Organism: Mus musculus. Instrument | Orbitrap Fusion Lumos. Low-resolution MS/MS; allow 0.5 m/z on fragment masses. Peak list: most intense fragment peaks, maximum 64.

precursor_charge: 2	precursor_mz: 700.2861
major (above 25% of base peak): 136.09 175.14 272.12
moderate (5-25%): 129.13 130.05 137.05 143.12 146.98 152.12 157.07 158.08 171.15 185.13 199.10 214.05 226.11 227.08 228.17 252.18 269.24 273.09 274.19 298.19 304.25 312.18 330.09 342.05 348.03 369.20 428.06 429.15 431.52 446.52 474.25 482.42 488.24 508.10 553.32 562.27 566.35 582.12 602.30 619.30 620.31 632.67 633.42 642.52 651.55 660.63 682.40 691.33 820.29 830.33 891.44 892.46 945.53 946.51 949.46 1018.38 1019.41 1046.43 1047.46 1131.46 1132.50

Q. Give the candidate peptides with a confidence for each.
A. VALS[Phospho]EEEEEER, confident, 99%

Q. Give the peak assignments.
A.
175.14: y1
482.42: b5-H3PO4
1018.38: y8-H3PO4
143.12: a2
171.15: b2
651.55: precursor-H3PO4++
1131.46: y9-H3PO4
820.29: y6 or b7-H2O
304.25: y2
562.27: y4
949.46: y7
158.08: y1-NH3
157.07: y1-H2O
1132.50: y9-H3PO4 13C
1019.41: y8-H3PO4 13C